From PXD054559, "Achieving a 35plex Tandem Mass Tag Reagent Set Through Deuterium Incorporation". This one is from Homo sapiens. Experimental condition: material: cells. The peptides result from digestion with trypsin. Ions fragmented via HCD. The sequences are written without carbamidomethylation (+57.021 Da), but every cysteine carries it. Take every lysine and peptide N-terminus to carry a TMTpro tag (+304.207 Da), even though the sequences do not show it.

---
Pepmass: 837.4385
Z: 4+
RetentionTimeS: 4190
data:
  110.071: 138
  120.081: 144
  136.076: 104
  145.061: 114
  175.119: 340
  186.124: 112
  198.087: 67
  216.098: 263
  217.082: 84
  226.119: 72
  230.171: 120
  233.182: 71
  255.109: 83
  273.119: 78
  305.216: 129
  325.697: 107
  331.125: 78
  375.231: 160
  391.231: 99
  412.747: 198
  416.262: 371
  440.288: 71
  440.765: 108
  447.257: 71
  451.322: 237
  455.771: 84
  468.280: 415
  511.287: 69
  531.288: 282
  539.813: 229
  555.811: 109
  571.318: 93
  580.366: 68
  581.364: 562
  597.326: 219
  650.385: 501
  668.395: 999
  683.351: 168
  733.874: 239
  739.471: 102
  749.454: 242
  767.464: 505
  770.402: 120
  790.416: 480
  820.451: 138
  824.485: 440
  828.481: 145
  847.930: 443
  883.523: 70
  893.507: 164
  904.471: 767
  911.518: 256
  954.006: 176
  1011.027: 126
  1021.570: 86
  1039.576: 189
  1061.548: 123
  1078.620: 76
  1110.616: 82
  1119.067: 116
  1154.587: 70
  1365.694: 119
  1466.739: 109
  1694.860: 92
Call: YISVGSQADTNVIDLTGDDKDDLQR
Est. probability: 0.99
Calculated mass: 3345.7185 Da | Observed mass: 3345.725 Da | Order not shown by the fragments: G17-D18, K20-D21, L23-Q24
Explained peaks:
- imm(Y), 136.076
- internal-GS, 145.061
- y1, 175.119
- internal-SQ-18, 198.087
- internal-SQ, 216.098
- internal-DT, 217.082
- internal-GSQ-18, 255.109
- internal-GSQ, 273.119
- intact tag, 305.216
- internal-DTN, 331.125
- y3, 416.262
- b1, 468.280
- y4, 531.288
- y6^2, 539.813
- b2, 581.364
- y7^2, 597.326
- b3-18, 650.385
- b3, 668.395
- y9^2, 683.351
- y10^2, 733.874
- a4, 739.471
- b4-18, 749.454
- b4, 767.464
- y11^2, 790.416
- b5, 824.485
- y12^2, 847.930
- a6, 883.523
- b6-18, 893.507
- y13^2, 904.471
- b6, 911.518
- y14^2, 954.006
- y15^2, 1011.027
- b7-18, 1021.570
- b7, 1039.576
- y16^2, 1061.548
- y6, 1078.620
- b8, 1110.616
- y17^2, 1119.067
- y18^2, 1154.587
- y9, 1365.694
- y10, 1466.739
- y12, 1694.860